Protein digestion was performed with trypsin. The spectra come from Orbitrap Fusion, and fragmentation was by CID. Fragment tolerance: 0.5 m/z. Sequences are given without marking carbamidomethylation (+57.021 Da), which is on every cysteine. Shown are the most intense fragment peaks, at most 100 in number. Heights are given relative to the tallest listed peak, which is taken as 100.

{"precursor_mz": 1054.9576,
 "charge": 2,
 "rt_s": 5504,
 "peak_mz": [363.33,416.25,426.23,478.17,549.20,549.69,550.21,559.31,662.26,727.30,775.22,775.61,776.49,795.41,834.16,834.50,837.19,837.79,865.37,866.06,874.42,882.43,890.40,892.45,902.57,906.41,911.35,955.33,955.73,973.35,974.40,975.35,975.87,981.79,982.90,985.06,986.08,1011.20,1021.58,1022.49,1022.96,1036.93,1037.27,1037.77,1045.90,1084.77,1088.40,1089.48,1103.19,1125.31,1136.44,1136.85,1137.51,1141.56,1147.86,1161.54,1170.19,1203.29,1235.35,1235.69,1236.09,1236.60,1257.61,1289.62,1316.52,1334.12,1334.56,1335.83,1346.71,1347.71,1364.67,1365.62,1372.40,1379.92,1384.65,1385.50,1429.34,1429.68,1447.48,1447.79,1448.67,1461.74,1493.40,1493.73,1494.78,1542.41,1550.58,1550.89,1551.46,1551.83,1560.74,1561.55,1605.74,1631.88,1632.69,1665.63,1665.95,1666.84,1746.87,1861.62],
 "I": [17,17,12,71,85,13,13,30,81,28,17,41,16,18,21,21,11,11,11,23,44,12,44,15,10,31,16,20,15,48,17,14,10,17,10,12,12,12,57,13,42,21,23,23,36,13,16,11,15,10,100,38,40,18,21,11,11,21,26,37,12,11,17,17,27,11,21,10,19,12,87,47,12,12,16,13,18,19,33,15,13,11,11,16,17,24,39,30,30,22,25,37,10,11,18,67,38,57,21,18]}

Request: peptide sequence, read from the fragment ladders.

Neutral mass 2107.901 Da (precursor m/z 1054.9576, 2+).

y ions read from the C-terminal end; the starting point is water plus a proton (19.018):
y? 363.33: +344.31 = an unread stretch
y? 478.17: +114.84 = D
y? 549.20: +71.03 = A
y? 662.26: +113.06 = L/I
y? 775.61: +113.35 = L/I
y? 906.41: +130.80 = M
y? 1021.58: +115.17 = D
y? 1136.44: +114.86 = D
y? 1235.69: +99.25 = V
y? 1364.67: +128.98 = E
y? 1493.73: +129.06 = E
y? 1550.58: +56.85 = G
y? 1665.63: +115.05 = D
Remainder from the last y ion to MH+: 443.28 = an unread stretch

For the b series, read from the N-terminus and start from a proton (1.007):
b? 559.31: +558.30 = an unread stretch
b? 874.42: +315.11 = maybe E + W; order not shown
b? 973.35: +98.93 = V
b? 1088.40: +115.05 = D
b? 1203.29: +114.89 = D
b? 1334.56: +131.27 = M
b? 1447.48: +112.92 = L/I
b? 1560.74: +113.26 = L/I
b? 1631.88: +71.14 = A
b? 1861.62: +229.74 = maybe D + D, or E + T, or M + V; order not shown
From the final b ion to the whole peptide (MH+ minus water): 229.28 = maybe D + N, or K/Q + T; order not shown

From b 1861.62, y 363.33 and the neutral mass: 115.03 = D

Together the steps give <443.28>DGEEVDDMLLADD<229.28>, with each open stretch written as its mass. Leu and Ile weigh the same, so both are written L.

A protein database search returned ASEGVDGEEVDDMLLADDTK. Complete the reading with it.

ASEGV weighs 443.202, for the gap of 443.28.
TK weighs 229.143, for the gap of 229.28.
The whole peptide comes to 2107.910 Da, against 2107.901 measured.

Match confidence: almost certain, 99%
Marked peaks:
ion	m/z
y(3)	363.33
a(5)	416.25
b(5)-H2O	426.23
y(4)	478.17
y(5)	549.20
b(6)	559.31
y(6)	662.26
b(8)-H2O	727.30
y(7)	775.61
y(7) 13C	776.49
b(9)	874.42
y(8)	906.41
b(10)-H2O	955.33
b(10)	973.35
b(10) 13C	974.40
y(9)	1021.58
y(9) 13C	1022.49
precursor-H2O++	1045.90
b(11)	1088.40
b(11) 13C	1089.48
y(10)	1136.44
b(12)	1203.29
y(11)	1235.69
b(13)-H2O	1316.52
b(13)	1334.56
y(12)	1364.67
y(12) 13C	1365.62
b(14)-H2O	1429.68
b(14)	1447.48
y(13)	1493.73
y(13) 13C	1494.78
y(14)	1550.58
b(15)	1560.74
b(16)	1631.88
y(15)	1665.63
b(17) or y(16)-H2O	1746.87
b(18)	1861.62